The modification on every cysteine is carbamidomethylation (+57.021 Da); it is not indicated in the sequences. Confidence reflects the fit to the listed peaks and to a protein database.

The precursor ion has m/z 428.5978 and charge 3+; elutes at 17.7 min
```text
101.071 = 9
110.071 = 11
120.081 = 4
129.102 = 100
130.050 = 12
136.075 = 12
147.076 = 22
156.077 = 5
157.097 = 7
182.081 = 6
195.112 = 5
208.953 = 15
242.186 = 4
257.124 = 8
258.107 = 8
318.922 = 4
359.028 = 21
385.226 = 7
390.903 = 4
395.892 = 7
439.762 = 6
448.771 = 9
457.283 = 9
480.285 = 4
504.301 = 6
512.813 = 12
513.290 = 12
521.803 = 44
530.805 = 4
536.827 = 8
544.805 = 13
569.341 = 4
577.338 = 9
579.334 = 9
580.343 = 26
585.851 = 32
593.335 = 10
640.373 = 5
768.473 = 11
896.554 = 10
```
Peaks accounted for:
* 521.803 = y9²⁺
* 585.851 = y10²⁺
* 147.076 = y1
* 130.050 = y1-NH3
* 513.290 = y9-NH3²⁺
* 457.283 = y8²⁺
* 577.338 = y10-NH3²⁺
* 448.771 = y8-NH3²⁺
* 101.071 = Imm-Q
* 258.107 = y2-NH3
* 257.124 = y2-H2O
* 390.903 = y10³⁺
* 242.186 = b2
Candidate: LKEIRAVAKQQ
Est. probability: 90%
Could also be: -
Modified residues: none | Elemental formula: C56H102N18O16 | Theoretical neutral mass: 1282.7721 Da | Precursor mass error: -0.4 ppm | Cleavages seen: 4 of 10 | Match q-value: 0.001 | Protein match: WASH complex subunit 4 (WASHC4, Q2M389) | Species: Homo sapiens | Measured neutral mass: 1282.772 Da | Specificity: one end was not made by the enzyme | Order not fixed by the main ion series: I4-Q10

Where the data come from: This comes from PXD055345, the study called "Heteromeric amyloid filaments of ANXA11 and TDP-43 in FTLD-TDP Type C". The sample analysed here came from Homo sapiens. Enzyme used for proteolysis: chymotrypsin. Spectra were acquired by HCD fragmentation; the instrument was Q Exactive Plus.